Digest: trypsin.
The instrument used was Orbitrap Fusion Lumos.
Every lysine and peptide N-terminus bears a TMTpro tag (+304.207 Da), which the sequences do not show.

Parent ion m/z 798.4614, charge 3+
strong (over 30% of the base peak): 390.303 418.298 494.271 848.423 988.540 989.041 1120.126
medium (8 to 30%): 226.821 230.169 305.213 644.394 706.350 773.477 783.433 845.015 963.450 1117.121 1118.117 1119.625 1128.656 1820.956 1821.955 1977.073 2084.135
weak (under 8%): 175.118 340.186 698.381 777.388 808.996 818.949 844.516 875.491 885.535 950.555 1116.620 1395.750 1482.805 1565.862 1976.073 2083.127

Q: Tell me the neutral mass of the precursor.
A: 2392.362 Da, found by subtracting 1.00728 from the m/z and multiplying the difference by 3.

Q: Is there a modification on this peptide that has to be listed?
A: No reportable modification.

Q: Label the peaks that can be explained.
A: 175.118 y1 +R | 494.271 y4 +ATF | 706.350 y6 +PD | 777.388 y7 +A | 848.423 y8 +A | 963.450 y9 +D | 1395.750 y10 +K | 698.381 y10++ | 1565.862 y12 +GI | 783.433 y12++ | 818.949 y13++ +A | 875.491 y14++ +L | 1976.073 y16 +PE | 988.540 y16++ | 418.298 b1 +I | 644.394 b3 +PE | 885.535 b6 +LAG | 773.477 b9++ +IKD | 808.996 b10++ +A | 844.516 b11++ +A | 950.555 b13++ +PD | 390.303 a1 | 340.186 int. PEL | 305.213 cleaved tag | 845.015 b11++ M+1 | 989.041 y16++ M+1 | 1977.073 y16 M+1

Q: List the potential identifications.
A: IPELAGIKDAAPDATFR
Estimated confidence: 0.99

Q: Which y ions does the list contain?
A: y1, y4, y6, y7, y8, y9, y10, y12, y13, y14 and y16.

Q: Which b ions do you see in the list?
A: b1, b3, b6, b9, b10, b11 and b13.

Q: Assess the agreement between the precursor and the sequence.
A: Calculated m/z 798.4610 implies an error of +0.5 ppm.

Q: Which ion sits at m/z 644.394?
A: The annotation at m/z 644.394 is b3, which stands for the first 3 residues (IPE), charge 1+.